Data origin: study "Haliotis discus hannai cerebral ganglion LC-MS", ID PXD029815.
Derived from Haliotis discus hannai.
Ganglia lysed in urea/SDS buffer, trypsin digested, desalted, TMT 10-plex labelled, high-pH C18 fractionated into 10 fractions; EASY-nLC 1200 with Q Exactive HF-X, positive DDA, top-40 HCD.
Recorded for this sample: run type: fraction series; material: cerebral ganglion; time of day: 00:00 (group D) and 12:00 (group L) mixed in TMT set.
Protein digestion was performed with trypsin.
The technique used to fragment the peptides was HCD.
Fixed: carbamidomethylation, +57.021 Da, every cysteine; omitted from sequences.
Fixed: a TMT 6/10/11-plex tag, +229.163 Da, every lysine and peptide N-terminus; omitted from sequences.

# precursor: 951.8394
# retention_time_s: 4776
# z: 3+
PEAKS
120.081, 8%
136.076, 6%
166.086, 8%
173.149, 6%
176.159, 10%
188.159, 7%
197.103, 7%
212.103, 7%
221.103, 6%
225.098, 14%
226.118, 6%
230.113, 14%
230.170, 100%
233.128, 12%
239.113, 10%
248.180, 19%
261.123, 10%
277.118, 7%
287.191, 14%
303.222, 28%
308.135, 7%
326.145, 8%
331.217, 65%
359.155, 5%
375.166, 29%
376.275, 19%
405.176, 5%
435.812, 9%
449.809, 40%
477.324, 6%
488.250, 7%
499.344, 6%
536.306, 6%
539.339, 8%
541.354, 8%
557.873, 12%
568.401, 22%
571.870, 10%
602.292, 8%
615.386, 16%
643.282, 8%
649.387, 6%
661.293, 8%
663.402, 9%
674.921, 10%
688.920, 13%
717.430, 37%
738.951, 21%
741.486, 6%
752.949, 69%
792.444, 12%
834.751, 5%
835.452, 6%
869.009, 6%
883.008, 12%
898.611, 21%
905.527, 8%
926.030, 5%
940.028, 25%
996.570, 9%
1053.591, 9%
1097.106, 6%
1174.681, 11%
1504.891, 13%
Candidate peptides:
  TPLKPFSFGAPYNLNSHTQEF (confidence 99%)
Formula: C128[13C]8H199N29[15N]2O36
Calculated monoisotopic mass: 2852.4903 Da
Error: +2.1 ppm
Cleavages seen: 14 of 20
Observed mass: 2852.496 Da
Fragment assignments: {"230.170": "intact tag", "752.949": "b10 2+", "331.217": "b1", "449.809": "b4 2+", "717.430": "b9 2+", "375.166": "int PYN", "303.222": "a1", "940.028": "b13 2+", "568.401": "int PLK", "898.611": "b4", "615.386": "b7 2+", "225.098": "int SH", "230.113": "int TQ", "688.920": "b8 2+", "1504.891": "b10", "233.128": "int PY-CO", "883.008": "b12 2+", "571.870": "b6 2+", "261.123": "int PY", "239.113": "int HT", "1053.591": "b15 2+", "996.570": "b14 2+", "541.354": "b3", "120.081": "immonium F", "643.282": "y5-H2O", "661.293": "y5", "602.292": "int PYNLN", "326.145": "int SHT", "166.086": "y1", "277.118": "y2-H2O", "308.135": "int SHT-H2O", "212.103": "int TQ-H2O", "197.103": "int SH-CO", "488.250": "int PYNL", "226.118": "int GAP", "221.103": "int HT-H2O", "136.076": "immonium Y", "1097.106": "b16 2+", "359.155": "int TQE", "405.176": "y3-H2O"}